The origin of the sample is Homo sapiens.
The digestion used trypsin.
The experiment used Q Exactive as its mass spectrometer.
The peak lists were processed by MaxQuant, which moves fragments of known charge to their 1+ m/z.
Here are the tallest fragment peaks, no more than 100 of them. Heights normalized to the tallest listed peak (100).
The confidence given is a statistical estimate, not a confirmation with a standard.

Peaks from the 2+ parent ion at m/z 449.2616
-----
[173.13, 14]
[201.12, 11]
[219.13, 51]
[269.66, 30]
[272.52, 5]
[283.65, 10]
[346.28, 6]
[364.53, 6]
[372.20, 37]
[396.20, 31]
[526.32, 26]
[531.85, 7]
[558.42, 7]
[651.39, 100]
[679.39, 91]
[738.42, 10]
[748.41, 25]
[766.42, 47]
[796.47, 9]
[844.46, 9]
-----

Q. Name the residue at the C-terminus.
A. Leucine or isoleucine, i.e. L/I.

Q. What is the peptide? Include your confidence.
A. TNRPPLSL
How sure: 99%

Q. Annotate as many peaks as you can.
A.
y2-H2O 201.12
y2 219.13
b5++ 283.65
b3 372.20
y5 526.32
a6 651.39
b6 679.39
a7 738.42
b7-H2O 748.41
b7 766.42
y7 796.47

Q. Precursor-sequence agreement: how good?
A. We calculate m/z 449.2613, so the error is +0.8 ppm.

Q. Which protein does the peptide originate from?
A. Large ribosomal subunit protein eL18 (RPL18, Q07020), residues 56 to 63.

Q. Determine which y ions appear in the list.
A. y2, y5 and y7.